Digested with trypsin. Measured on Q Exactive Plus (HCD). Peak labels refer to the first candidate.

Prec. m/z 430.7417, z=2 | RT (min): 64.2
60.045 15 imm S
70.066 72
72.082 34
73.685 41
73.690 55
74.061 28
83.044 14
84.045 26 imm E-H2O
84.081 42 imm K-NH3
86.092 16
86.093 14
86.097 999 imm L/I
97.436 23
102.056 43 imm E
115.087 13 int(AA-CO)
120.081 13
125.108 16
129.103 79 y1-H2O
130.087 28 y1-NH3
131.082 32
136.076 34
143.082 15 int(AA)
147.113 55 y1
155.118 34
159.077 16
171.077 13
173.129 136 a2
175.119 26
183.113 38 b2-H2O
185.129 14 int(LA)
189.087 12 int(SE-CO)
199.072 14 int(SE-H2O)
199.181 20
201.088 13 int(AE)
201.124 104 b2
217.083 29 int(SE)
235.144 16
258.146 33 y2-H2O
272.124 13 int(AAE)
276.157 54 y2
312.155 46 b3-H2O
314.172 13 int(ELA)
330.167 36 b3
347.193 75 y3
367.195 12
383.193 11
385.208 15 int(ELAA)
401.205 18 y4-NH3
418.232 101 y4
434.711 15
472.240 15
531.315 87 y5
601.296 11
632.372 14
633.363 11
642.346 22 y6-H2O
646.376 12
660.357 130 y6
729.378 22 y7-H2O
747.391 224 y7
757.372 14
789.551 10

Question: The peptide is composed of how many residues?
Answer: Peptide length = 8 residues.

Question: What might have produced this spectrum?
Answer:
1. LSELAAEK | confident

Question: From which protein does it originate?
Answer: WD repeat and HMG-box DNA-binding protein 1 (Wdhd1, P59328), residues 805 to 812.